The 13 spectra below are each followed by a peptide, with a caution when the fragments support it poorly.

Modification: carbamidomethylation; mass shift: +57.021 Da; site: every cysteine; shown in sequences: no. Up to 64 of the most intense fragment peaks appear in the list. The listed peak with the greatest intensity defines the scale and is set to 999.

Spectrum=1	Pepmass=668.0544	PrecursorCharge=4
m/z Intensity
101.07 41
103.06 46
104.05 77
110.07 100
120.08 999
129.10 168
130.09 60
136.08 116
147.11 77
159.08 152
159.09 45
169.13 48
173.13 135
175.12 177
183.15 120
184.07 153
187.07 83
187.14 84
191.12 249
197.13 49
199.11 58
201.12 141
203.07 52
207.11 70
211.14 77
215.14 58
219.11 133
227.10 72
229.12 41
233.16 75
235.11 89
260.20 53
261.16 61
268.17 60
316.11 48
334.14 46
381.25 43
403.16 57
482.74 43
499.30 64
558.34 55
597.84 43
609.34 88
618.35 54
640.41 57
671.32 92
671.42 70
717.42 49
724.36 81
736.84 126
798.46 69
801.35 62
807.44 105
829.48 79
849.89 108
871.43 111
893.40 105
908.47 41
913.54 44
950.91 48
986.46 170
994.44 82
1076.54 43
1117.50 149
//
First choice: DAFSLFSDSPEMFTEYHEGFRR picked at isotope +1 [0.99]
Peaks accounted for: 104.05 imm M, 110.07 imm H, 120.08 imm F, 136.08 imm Y, 159.08 a(2)+, 175.12 y(1)+, 187.07 b(2)+, 334.14 b(3)+, 403.16 b(4)-H2O+, 482.74 y(7)++, 671.32 y(10)++, 736.84 y(11)++, 801.35 y(12)++, 849.89 y(13)++, 893.40 y(14)++, 950.91 y(15)++, 994.44 y(16)++

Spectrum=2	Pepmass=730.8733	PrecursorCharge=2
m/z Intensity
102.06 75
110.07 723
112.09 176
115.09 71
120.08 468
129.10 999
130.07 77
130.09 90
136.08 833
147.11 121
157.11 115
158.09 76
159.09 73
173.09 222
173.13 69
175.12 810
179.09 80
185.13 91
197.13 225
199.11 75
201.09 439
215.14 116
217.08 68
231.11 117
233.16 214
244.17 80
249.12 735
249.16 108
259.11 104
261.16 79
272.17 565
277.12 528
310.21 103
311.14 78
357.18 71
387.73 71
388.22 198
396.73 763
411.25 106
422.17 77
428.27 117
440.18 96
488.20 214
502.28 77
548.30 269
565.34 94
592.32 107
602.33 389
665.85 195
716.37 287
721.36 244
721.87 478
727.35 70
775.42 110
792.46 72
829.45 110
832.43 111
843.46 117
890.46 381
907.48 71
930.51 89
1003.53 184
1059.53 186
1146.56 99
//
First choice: EFYLDQVHRPR picked at isotope +1 [0.99]
Peaks accounted for: 102.06 a(1)+, 110.07 imm H, 112.09 imm R-NH3, 120.08 imm F, 136.08 imm Y, 157.11 y(1)-H2O+, 158.09 y(1)-NH3+, 175.12 y(1)+, 249.12 a(2)+, 259.11 b(2)-H2O+, 272.17 y(2)+, 277.12 b(2)+, 311.14 internal FY, 357.18 internal LDQ, 388.22 y(6)-NH3++, 396.73 y(6)++, 411.25 y(3)-NH3+, 422.17 b(3)-H2O+, 428.27 y(3)+, 440.18 b(3)+, 502.28 y(8)-NH3++, 548.30 y(4)-NH3+, 565.34 y(4)+, 592.32 y(9)++, 665.85 y(10)++, 721.36 p-H2O++, 721.87 p-NH3++, 775.42 y(6)-NH3+, 792.46 y(6)+, 890.46 y(7)-NH3+, 907.48 y(7)+, 1003.53 y(8)-NH3+

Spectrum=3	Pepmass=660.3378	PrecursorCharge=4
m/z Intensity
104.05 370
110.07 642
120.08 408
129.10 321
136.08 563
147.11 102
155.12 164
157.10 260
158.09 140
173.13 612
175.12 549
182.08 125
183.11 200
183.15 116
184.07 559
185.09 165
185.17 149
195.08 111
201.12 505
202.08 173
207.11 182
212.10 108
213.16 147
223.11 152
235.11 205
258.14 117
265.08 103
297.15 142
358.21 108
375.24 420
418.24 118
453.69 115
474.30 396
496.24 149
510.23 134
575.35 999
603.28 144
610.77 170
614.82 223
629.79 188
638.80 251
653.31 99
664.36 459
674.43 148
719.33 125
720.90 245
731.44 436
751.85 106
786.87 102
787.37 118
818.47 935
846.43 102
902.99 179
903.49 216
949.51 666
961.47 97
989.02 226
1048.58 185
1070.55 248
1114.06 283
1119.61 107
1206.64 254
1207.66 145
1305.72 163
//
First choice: unidentified

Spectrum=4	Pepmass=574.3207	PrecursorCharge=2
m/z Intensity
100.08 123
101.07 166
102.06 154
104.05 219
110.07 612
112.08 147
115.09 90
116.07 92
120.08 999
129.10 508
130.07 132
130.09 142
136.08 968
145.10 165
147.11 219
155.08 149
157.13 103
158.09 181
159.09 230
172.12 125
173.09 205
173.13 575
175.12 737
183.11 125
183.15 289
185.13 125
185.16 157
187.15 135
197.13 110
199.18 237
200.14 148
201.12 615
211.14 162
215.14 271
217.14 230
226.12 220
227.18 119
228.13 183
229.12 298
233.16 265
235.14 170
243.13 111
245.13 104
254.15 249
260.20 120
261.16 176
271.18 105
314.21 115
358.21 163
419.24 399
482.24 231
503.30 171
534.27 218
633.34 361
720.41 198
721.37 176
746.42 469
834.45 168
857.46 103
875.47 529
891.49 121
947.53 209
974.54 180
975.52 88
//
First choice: ATVELVDMIR picked at isotope +1 [0.90]
Peaks accounted for: 102.06 imm E, 104.05 imm M, 145.10 a(2)+, 155.08 b(2)-H2O+, 158.09 y(1)-NH3+, 173.09 b(2)+, 175.12 y(1)+, 254.15 b(3)-H2O+, 271.18 y(2)-NH3+, 419.24 y(3)+, 534.27 y(4)+, 633.34 y(5)+, 746.42 y(6)+, 857.46 y(7)-H2O+, 875.47 y(7)+, 974.54 y(8)+

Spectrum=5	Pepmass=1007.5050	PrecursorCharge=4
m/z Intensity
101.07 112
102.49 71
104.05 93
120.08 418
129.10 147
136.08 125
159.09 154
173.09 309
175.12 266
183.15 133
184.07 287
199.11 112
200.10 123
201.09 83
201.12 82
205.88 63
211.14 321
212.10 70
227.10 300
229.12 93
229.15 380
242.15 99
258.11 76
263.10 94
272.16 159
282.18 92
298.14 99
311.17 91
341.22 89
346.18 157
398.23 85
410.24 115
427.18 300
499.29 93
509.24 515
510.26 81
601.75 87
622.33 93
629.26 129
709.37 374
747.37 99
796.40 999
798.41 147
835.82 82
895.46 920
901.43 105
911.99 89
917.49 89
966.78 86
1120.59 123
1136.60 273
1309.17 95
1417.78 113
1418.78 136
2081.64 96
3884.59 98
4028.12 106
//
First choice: TAVVNLTTLGSSTEQPEAEMAVDFDPLAQLVSSLYNGR picked at isotope +3 [0.80]; or TAVVN[Deamidated]LTTLGSSTEQPEAEMAVDFDPLAQLVSSLYNGR picked at isotope +2 [0.10]; or anything else [0.10]
Peaks accounted for, assuming the first: 101.07 imm Q, 104.05 imm M, 120.08 imm F, 136.08 imm Y, 173.09 b(2)+, 175.12 y(1)+, 183.15 internal PL-CO, 199.11 internal PE-CO, 200.10 internal AQ, 201.09 internal EA, 201.12 internal SL, 211.14 internal PL, 227.10 internal PE, 242.15 internal QL, 258.11 internal EQ, 263.10 internal DF, 272.16 b(3)+, 282.18 internal PLA, 298.14 internal PEA, 341.22 internal QLV, 346.18 y(3)+, 410.24 internal PLAQ, 427.18 internal PEAE, 509.24 y(4)+, 622.33 y(5)+, 629.26 internal PEAEMA, 709.37 y(6)+, 796.40 y(7)+, 895.46 y(8)+, 1136.60 y(10)+, 1417.78 y(13)+, 1418.78 y(13)+ isotope

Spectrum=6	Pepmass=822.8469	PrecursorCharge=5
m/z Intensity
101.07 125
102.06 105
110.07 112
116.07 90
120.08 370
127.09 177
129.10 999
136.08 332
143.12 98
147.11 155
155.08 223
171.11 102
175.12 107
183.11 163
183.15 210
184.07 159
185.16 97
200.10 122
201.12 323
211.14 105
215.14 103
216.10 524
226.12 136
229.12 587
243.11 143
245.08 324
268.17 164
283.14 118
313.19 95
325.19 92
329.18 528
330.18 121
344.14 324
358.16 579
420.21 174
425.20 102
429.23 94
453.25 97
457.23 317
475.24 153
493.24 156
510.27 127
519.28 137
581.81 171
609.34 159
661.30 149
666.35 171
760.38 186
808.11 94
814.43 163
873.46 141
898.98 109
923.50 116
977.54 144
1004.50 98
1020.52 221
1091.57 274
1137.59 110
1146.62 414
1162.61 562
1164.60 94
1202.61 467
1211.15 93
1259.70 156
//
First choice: IDEVLGPLNQVYFTVKPQTGIVATSFKPGDKVFVGSEK picked at isotope +2 [0.75]; or IDEVLGPLN[Deamidated]QVYFTVKPQTGIVATSFKPGDKVFVGSEK picked at isotope +1 [0.10]; or anything else [0.15]
Peaks accounted for, assuming the first: 101.07 imm Q, 102.06 imm E, 120.08 imm F, 129.10 y(1)-H2O+, 136.08 imm Y, 147.11 y(1)+, 201.12 a(2)+, 229.12 b(2)+, 268.17 internal LGP, 325.19 internal PLN, 344.14 internal DEV, 358.16 b(3)+, 420.21 y(4)+, 453.25 internal PLNQ, 457.23 b(4)+, 519.28 y(5)+, 581.81 y(11)++, 666.35 y(6)+, 977.54 y(27)+++, 1146.62 y(22)++, 1162.61 y(11)+

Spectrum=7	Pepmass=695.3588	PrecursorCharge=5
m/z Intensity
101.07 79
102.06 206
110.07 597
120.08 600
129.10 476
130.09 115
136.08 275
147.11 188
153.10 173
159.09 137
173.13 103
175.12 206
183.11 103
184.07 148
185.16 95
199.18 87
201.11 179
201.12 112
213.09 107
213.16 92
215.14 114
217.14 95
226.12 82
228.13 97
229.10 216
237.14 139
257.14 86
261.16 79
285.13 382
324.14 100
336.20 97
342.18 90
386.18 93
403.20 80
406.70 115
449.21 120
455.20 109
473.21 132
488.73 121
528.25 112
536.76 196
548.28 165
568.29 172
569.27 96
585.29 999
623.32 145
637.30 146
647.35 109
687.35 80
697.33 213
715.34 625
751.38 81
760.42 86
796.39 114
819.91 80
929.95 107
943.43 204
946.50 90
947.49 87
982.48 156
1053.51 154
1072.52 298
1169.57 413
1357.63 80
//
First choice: HFTSIEPMLADPDVHVVIISTPPNTHFETAR picked at isotope +1 [0.90]
Peaks accounted for: 102.06 imm E, 110.07 imm H, 120.08 imm F, 173.13 internal SI-CO, 175.12 y(1)+, 183.11 internal SI-H2O, 185.16 internal VI-CO, 201.11 internal PM-CO, 201.12 internal SI, 213.09 internal DP, 213.16 internal VI, 229.10 internal PM, 237.14 internal VH, 257.14 a(2)+, 285.13 b(2)+, 336.20 internal VHV, 342.18 internal PML, 386.18 b(3)+, 406.70 b(7)++, 449.21 internal PDVH, 455.20 b(4)-H2O+, 473.21 b(4)+, 528.25 y(9)-NH3++, 536.76 y(9)++, 548.28 internal PDVHV, 568.29 b(5)-H2O+, 585.29 y(10)++, 623.32 y(5)+, 647.35 internal PDVHVV, 687.35 a(6)+, 697.33 b(6)-H2O+, 715.34 b(6)+, 943.43 b(8)+, 1072.52 y(9)+, 1169.57 y(10)+

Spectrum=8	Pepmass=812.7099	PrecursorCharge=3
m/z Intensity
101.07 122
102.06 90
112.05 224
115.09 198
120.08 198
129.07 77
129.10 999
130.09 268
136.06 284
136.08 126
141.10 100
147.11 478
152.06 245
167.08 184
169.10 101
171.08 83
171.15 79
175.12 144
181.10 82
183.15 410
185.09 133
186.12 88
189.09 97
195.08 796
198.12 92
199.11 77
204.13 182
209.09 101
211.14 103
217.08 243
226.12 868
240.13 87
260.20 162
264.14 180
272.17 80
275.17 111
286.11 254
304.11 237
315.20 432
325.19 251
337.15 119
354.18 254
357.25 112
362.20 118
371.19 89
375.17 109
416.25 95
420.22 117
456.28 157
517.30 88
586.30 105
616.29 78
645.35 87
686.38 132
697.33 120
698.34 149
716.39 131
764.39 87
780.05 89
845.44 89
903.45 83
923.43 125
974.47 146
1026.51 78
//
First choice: TDSLPTPKDEPS[Phospho]LEEAQTTPAK picked at isotope +1 [0.50]; or TDSLPT[Phospho]PKDEPSLEEAQTTPAK picked at isotope +1 [0.35]
Peaks accounted for, assuming the first: 101.07 imm Q, 102.06 imm E, 129.10 y(1)-H2O+, 130.09 y(1)-NH3+, 147.11 y(1)+, 189.09 a(2)+, 217.08 b(2)+, 286.11 b(3)-H2O+, 304.11 b(3)+, 315.20 y(3)+, 371.19 internal TTPA, 416.25 y(4)+, 517.30 y(5)+, 645.35 y(6)+, 716.39 y(7)+, 845.44 y(8)+, 974.47 y(9)+

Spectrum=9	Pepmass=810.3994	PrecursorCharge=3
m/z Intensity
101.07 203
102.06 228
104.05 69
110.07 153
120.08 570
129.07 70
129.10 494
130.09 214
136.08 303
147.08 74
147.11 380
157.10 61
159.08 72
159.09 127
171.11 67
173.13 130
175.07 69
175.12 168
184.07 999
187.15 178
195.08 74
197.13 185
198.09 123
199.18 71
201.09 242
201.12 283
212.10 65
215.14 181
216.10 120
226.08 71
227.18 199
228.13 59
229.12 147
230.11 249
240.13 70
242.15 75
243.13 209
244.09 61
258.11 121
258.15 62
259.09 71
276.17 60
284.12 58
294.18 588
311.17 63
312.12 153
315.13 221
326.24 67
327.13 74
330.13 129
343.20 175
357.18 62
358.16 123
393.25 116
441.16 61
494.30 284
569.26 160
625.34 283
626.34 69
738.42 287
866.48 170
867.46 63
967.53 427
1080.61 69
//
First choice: SSTGVEEAELEN[Deamidated]TLTQIMTVFK picked at isotope +1 [0.70]; or SSTGVEEAELENTLTQIMTVFK picked at isotope +2 [0.20]
Peaks accounted for, assuming the first: 101.07 imm Q, 102.06 imm E, 104.05 imm M, 120.08 imm F, 129.10 y(1)-H2O+, 130.09 y(1)-NH3+, 147.08 a(2)+, 147.11 y(1)+, 175.07 b(2)+, 197.13 y(3)++, 240.13 internal TGV-H2O, 258.11 b(3)-H2O+, 258.15 internal TGV, 276.17 y(2)-H2O+, 294.18 y(2)+, 312.12 internal EEA-H2O, 315.13 b(4)-H2O+, 330.13 internal EEA, 343.20 internal LTQ, 358.16 internal VEE, 393.25 y(3)+, 494.30 y(4)+, 625.34 y(5)+, 738.42 y(6)+, 866.48 y(7)+, 967.53 y(8)+, 1080.61 y(9)+

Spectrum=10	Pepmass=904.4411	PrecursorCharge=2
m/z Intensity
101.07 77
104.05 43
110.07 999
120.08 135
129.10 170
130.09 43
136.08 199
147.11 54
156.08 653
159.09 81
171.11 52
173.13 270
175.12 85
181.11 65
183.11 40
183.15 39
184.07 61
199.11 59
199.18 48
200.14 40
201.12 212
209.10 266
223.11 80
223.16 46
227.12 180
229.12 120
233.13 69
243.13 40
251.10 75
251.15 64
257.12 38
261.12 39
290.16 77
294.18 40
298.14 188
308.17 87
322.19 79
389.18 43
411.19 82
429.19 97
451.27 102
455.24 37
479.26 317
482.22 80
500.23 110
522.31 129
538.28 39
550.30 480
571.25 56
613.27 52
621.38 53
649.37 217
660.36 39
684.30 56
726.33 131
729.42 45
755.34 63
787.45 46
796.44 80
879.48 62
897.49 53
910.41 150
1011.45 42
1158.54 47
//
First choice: DLLHAVFTPSPEAMAAH picked at isotope +1 [0.99]
Peaks accounted for: 104.05 imm M, 110.07 imm H, 120.08 imm F, 156.08 y(1)+, 171.11 internal AV, 199.11 internal TP, 201.12 a(2)+, 209.10 y(2)-H2O+, 223.16 internal LH-CO, 227.12 y(2)+, 229.12 b(2)+, 251.15 internal LH, 298.14 internal PEA, 308.17 internal HAV, 322.19 internal LHA, 411.19 internal PSPE, 429.19 y(4)+, 451.27 a(4)+, 455.24 internal HAVF, 479.26 b(4)+, 482.22 internal PSPEA, 500.23 y(5)+, 522.31 a(5)+, 550.30 b(5)+, 571.25 internal PEAMAA, 613.27 internal PSPEAM, 649.37 b(6)+, 726.33 y(7)+, 796.44 b(7)+, 879.48 b(8)-H2O+, 897.49 b(8)+, 910.41 y(9)+, 1011.45 y(10)+, 1158.54 y(11)+

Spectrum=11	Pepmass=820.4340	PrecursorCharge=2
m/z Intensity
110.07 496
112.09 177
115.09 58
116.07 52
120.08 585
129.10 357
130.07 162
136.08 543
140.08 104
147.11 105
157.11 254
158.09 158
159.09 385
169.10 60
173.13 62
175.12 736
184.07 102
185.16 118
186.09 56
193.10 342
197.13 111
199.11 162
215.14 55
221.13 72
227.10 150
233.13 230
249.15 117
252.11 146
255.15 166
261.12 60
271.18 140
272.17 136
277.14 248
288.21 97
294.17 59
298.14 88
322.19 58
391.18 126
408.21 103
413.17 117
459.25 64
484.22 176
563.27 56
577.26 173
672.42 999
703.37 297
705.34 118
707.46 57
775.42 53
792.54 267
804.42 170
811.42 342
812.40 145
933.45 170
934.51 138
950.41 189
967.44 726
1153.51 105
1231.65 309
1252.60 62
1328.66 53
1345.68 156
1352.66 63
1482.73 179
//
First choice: RHNPAEFDWVVIR picked at isotope +1 [0.99]
Peaks accounted for: 110.07 imm H, 112.09 imm R-NH3, 120.08 imm F, 157.11 y(1)-H2O+, 158.09 y(1)-NH3+, 159.09 imm W, 169.10 internal PA, 175.12 y(1)+, 252.11 internal HN, 271.18 y(2)-NH3+, 277.14 b(2)-NH3+, 288.21 y(2)+, 294.17 b(2)+, 298.14 internal PAE, 391.18 b(3)-NH3+, 408.21 b(3)+, 459.25 y(7)-NH3++, 484.22 b(8)++, 577.26 b(9)++, 672.42 y(5)+, 705.34 b(6)+, 811.42 p-NH3++, 934.51 y(7)+, 950.41 b(8)-NH3+, 967.44 b(8)+, 1153.51 b(9)+, 1231.65 y(10)+, 1252.60 b(10)+, 1328.66 y(11)-NH3+, 1345.68 y(11)+, 1482.73 y(12)+

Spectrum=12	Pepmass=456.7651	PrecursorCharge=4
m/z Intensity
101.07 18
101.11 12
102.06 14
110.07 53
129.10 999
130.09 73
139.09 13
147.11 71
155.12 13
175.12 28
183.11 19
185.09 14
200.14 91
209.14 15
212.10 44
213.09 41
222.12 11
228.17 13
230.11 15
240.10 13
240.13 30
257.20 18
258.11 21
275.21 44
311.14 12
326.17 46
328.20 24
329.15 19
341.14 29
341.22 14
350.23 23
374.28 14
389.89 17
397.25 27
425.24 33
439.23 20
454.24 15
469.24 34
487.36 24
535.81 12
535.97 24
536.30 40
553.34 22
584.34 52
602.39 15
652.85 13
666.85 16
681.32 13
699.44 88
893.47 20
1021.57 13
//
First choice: unknown

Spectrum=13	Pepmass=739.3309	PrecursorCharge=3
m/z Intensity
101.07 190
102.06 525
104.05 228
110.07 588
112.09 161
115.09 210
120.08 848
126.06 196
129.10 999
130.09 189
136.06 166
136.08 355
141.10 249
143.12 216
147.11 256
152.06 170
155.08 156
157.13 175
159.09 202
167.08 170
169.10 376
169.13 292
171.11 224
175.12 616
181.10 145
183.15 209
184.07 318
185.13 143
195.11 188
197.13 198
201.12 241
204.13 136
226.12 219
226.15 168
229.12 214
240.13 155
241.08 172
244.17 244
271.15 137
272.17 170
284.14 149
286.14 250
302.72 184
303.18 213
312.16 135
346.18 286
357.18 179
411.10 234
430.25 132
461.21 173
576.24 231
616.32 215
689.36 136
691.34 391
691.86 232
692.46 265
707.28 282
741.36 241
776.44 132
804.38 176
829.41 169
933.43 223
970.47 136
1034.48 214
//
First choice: RNS[Phospho]DTSVLDLTEDEKEQR picked at isotope +1 [0.35]; or RNSDTS[Phospho]VLDLTEDEKEQR picked at isotope +1 [0.30]; or RNSDT[Phospho]SVLDLTEDEKEQR picked at isotope +1 [0.20]; or anything else [0.15]
Peaks accounted for, assuming the first: 101.07 imm Q, 102.06 imm E, 112.09 imm R-NH3, 175.12 y(1)+, 271.15 b(2)+, 303.18 y(2)+, 689.36 y(5)+, 804.38 y(6)+, 933.43 y(7)+, 970.47 b(9)-H3PO4+, 1034.48 y(8)+

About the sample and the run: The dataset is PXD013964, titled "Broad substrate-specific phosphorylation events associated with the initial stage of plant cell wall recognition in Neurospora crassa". Source organism: Neurospora crassa. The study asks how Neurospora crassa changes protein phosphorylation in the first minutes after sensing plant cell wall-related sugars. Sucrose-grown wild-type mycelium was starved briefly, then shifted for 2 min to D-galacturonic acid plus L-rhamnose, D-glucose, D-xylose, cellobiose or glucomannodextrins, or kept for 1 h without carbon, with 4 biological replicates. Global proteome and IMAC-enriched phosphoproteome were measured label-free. The sample was digested using trypsin. The instrument was Q Exactive.